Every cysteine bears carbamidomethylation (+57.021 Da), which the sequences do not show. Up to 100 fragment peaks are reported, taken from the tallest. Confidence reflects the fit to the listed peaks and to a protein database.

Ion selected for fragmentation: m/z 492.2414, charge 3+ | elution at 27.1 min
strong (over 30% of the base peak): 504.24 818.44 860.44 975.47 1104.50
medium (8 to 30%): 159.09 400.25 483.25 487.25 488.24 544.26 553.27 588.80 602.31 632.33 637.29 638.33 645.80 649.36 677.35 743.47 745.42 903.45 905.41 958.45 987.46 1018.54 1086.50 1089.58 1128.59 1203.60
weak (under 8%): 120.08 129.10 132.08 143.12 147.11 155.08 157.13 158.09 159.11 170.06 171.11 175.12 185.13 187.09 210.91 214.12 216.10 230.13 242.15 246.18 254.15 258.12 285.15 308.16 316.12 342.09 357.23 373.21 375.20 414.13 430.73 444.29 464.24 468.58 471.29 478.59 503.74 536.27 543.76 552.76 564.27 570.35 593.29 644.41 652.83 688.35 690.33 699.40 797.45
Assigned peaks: a2 157.13, y1-NH3 158.09, imm(W) 159.09, y1 175.12, b2 185.13, internal AW-CO 230.13, internal AW 258.12, y6²⁺ 373.21, y3 375.20, y7²⁺ 430.73, y8²⁺ 488.24, y4 504.24, y9-H2O²⁺ 543.76, y9²⁺ 552.76, y9²⁺ iso1 553.27, y5 632.33, y10-NH3²⁺ 637.29, y10²⁺ 645.80, y6 745.42, y7 860.44, y8-NH3 958.45, y8 975.47, y9-H2O 1086.50, y9 1104.50
Leading candidate: LAWEDDLKEAER 0.99
Calculated mass: 1473.7100 Da; Matched intensity: 49%; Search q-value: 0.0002; Observed mass: 1473.702 Da

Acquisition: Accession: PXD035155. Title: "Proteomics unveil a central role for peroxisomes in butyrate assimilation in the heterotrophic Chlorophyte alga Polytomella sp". In terms of species, the sample is from Polytomella sp. SAG 198.80. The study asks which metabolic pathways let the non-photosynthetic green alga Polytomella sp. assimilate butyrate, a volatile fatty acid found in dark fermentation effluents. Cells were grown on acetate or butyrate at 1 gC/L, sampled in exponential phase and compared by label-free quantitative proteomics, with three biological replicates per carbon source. Recorded for this sample: strain: SAG 198.80; material: cells; medium: HAP medium with acetate (1 gC/L); time: exponential growth phase. The peptides result from digestion with trypsin. Measurements were performed with Q Exactive HF as the instrument.